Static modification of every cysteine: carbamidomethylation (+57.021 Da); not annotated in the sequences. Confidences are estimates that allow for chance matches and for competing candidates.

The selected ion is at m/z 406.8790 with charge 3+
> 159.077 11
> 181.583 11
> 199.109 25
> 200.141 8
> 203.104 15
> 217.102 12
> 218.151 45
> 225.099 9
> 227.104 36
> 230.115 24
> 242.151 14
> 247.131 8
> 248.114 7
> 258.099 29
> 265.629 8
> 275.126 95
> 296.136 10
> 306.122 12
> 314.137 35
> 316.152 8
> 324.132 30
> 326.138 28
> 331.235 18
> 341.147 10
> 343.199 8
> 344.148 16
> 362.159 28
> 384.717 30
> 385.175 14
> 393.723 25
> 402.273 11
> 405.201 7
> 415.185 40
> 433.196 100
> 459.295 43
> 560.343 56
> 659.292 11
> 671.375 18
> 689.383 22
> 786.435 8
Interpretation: HHSAPETGALAK, very high, 99%
Modifications: none
Chemical formula: C52H83N17O17
Monoisotopic mass: 1217.6153 Da
Precursor mass error: -0.1 ppm
Intensity explained: 82%
Cleavages seen: 9 of 11
Species: Ruegeria pomeroyi
Residues whose order the peaks leave open: A11-K12
Peak labels: 433.20 -> b4, 275.13 -> b2, 560.34 -> y6, 218.15 -> y2, 459.30 -> y5, 415.19 -> b4-H2O, 227.10 -> internal-PE, 384.72 -> y8-H2O^2+, 362.16 -> b3, 393.72 -> y8^2+, 199.11 -> internal-PE-CO, 230.12 -> internal-TGA, 689.38 -> y7, 671.38 -> y7-H2O, 331.24 -> y3, 344.15 -> b3-H2O, 242.15 -> internal-GAL, 385.18 -> internal-SAPE, 217.10 -> b4^2+, 181.58 -> b3^2+, 402.27 -> y4, 159.08 -> internal-SA, 659.29 -> b6, 296.14 -> internal-HSA, 225.10 -> internal-HS, 247.13 -> a2, 786.44 -> y8, 265.63 -> b5^2+, 343.20 -> internal-TGAL, 200.14 -> y2-H2O, 405.20 -> a4

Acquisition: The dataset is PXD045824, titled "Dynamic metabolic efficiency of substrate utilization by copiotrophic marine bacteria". The study covers Alteromonas macleodii and Ruegeria pomeroyi DSS-3. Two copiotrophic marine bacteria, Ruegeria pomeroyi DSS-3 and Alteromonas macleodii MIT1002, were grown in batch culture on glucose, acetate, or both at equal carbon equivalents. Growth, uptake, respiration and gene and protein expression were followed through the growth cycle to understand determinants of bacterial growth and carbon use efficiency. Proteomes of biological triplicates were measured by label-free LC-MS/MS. Sample conditions: strain: DSS-3; material: cells; medium: acetate. Peptides were produced with trypsin as the protease. The measurements were made on Orbitrap Fusion.